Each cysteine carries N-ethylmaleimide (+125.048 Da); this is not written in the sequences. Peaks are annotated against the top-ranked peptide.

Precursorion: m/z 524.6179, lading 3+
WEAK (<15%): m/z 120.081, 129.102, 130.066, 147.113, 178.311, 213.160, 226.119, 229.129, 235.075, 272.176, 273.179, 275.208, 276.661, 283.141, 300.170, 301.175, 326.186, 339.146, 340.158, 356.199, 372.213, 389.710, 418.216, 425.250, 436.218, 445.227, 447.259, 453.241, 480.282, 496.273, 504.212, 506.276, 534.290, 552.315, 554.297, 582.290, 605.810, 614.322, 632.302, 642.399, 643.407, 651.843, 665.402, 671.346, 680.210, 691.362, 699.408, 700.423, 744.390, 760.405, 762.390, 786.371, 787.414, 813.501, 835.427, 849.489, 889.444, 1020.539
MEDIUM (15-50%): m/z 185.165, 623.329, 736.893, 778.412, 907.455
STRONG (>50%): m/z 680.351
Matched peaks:
147.113	y1
275.208	y2
447.259	y4
534.290	y5
778.412	y7
389.710	y7^2+
907.455	y8
1020.539	y9
623.329	y11^2+
651.843	y12^2+
680.351	y13^2+
736.893	y14^2+
213.160	b2
552.315	b6
665.402	b7
129.102	y1-H2O
760.405	y7-H2O
889.444	y8-H2O
445.227	y8-H2O^2+
614.322	y11-H2O^2+
671.346	y13-H2O^2+
185.165	a2
226.119	int. PQ
283.141	int. GPQ
504.212	int. PFSGD
632.302	int. PFSGDK
120.081	immonium F
Sequence: VIGGPQIEPFSGDKK [almost certain]
Modified residues: none | Molecular formula: C71H114N18O22 | Explained intensity: 73% | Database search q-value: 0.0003 | Precursor neutral mass: 1570.832 Da

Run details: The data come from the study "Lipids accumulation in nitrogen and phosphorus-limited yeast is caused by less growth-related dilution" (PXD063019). Species listed for the study: Yarrowia lipolytica and Rhodotorula toruloides. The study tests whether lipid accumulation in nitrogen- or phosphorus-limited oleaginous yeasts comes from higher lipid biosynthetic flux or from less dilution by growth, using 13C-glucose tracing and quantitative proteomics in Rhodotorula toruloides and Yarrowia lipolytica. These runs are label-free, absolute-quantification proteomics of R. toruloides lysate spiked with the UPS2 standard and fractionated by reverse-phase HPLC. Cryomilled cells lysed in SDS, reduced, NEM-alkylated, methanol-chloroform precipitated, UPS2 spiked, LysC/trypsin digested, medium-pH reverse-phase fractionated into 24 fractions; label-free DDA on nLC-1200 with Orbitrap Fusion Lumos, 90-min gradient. The digest was prepared with trypsin. Fragmentation type: HCD.